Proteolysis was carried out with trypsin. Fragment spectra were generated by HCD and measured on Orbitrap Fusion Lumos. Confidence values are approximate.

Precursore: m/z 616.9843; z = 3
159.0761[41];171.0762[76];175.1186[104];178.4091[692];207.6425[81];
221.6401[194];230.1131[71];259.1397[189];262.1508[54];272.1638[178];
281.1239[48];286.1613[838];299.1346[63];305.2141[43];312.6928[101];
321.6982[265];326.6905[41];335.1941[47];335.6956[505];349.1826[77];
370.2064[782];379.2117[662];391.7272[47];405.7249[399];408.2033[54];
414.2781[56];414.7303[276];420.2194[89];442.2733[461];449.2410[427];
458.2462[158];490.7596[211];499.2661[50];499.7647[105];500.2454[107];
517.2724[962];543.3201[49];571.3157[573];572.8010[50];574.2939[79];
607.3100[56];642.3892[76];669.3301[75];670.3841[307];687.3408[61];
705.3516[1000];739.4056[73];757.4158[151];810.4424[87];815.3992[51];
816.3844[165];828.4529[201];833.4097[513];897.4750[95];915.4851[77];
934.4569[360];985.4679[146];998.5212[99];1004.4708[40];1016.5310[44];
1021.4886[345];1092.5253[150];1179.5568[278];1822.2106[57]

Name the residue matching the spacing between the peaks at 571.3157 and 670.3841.
Gap: 99.0684 | Match: valine (V) | Residue mass: 99.0684

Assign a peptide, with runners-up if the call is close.
- (+304.21)-HEVSASTQSTPASSR, 0.99

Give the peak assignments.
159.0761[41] [int. SA];171.0762[76] [unassigned];175.1186[104] [y1];178.4091[692] [unassigned];207.6425[81] [unassigned];
221.6401[194] [b1²⁺];230.1131[71] [int. TQ];259.1397[189] [y5²⁺];262.1508[54] [y2];272.1638[178] [unassigned];
281.1239[48] [unassigned];286.1613[838] [b2²⁺];299.1346[63] [unassigned];305.2141[43] [whole tag];312.6928[101] [unassigned];
321.6982[265] [unassigned];326.6905[41] [b3-H2O²⁺];335.1941[47] [unassigned];335.6956[505] [b3²⁺];349.1826[77] [y3];
370.2064[782] [b4-H2O²⁺];379.2117[662] [b4²⁺];391.7272[47] [unassigned];405.7249[399] [b5-H2O²⁺];408.2033[54] [y8-H2O²⁺];
414.2781[56] [a1];414.7303[276] [b5²⁺];420.2194[89] [y4];442.2733[461] [b1];449.2410[427] [b6-H2O²⁺];
458.2462[158] [b6²⁺];490.7596[211] [unassigned];499.2661[50] [y5-H2O];499.7647[105] [b7-H2O²⁺];500.2454[107] [y5-NH3];
517.2724[962] [y5];543.3201[49] [a2];571.3157[573] [b2];572.8010[50] [b8²⁺];574.2939[79] [unassigned];
607.3100[56] [b9-H2O²⁺];642.3892[76] [a3];669.3301[75] [unassigned];670.3841[307] [b3];687.3408[61] [y7-H2O];
705.3516[1000] [y7];739.4056[73] [b4-H2O];757.4158[151] [b4];810.4424[87] [b5-H2O];815.3992[51] [y8-H2O];
816.3844[165] [y8-NH3];828.4529[201] [b5];833.4097[513] [y8];897.4750[95] [b6-H2O];915.4851[77] [b6];
934.4569[360] [y9];985.4679[146] [unassigned];998.5212[99] [b7-H2O];1004.4708[40] [y10-NH3];1016.5310[44] [b7];
1021.4886[345] [y10];1092.5253[150] [y11];1179.5568[278] [y12];1822.2106[57] [unassigned]

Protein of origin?
Spectrin beta chain, non-erythrocytic 1 (SPTBN1, Q01082), residues 2311 to 2325.

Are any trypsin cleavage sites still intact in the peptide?
Count: 0.

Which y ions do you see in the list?
y1, y2, y3, y4, y5, y7, y8, y9, y10, y11 and y12.

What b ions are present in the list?
b1, b2, b3, b4, b5, b6, b7 and b8.